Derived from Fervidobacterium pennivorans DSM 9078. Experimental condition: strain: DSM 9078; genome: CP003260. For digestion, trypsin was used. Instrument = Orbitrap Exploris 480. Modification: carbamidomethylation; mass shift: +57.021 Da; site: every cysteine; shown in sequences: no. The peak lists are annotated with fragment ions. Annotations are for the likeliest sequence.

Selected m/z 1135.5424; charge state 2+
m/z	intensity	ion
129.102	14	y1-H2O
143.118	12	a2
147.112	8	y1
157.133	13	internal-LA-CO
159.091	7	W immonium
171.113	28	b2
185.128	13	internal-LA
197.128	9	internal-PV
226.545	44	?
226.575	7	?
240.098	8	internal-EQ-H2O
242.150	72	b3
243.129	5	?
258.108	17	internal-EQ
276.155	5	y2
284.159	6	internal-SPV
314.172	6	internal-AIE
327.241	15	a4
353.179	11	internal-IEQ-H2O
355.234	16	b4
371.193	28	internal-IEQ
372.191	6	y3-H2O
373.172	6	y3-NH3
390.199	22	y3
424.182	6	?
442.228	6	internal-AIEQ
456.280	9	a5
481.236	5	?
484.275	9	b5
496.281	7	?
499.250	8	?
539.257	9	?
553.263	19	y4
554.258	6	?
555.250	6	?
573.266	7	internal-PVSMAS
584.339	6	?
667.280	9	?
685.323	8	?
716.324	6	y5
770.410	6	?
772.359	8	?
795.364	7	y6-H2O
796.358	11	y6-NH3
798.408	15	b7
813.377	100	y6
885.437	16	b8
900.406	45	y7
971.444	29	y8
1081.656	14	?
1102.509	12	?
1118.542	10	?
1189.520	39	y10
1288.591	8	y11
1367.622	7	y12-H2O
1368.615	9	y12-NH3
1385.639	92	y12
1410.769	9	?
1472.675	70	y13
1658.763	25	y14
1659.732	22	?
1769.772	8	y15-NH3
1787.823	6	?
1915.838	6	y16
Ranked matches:
1. GLAIEQWSPVSMASPYYNEK, probability 99%
Mods: none
Matched intensity: 80%
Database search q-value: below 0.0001
Species: Fervidobacterium pennivorans